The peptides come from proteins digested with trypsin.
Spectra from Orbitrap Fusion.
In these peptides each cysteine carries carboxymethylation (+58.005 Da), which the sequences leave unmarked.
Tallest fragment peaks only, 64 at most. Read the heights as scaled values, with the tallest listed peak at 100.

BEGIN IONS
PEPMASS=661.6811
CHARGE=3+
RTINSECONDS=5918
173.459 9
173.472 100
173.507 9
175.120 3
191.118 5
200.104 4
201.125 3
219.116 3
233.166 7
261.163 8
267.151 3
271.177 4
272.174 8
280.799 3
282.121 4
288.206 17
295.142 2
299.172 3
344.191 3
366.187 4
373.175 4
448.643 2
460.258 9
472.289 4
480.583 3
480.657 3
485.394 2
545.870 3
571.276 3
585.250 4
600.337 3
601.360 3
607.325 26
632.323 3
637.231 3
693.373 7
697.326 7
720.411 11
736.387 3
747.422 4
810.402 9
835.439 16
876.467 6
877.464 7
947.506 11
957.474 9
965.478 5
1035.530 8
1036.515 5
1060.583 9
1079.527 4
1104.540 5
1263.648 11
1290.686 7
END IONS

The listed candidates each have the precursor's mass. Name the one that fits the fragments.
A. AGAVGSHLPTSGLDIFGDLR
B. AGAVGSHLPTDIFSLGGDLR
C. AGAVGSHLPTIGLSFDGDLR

A; AGAVGSHLPTSGLDIFGDLR. Per candidate, the matched b and y ions number 13 for A, 7 for B and 7 for C.

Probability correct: 0.99
Marked peaks:
175.120,y1
288.206,y2
460.258,y4
607.325,y5
720.411,y6
835.439,y7
1290.686,y12
200.104,b3
299.172,b4
693.373,b8
1035.530,b12
1263.648,b14
632.323,b14++
271.177,y2-NH3
947.506,y19-H2O++
282.121,internal-GSH
373.175,internal-SGLD
571.276,internal-PTSGLD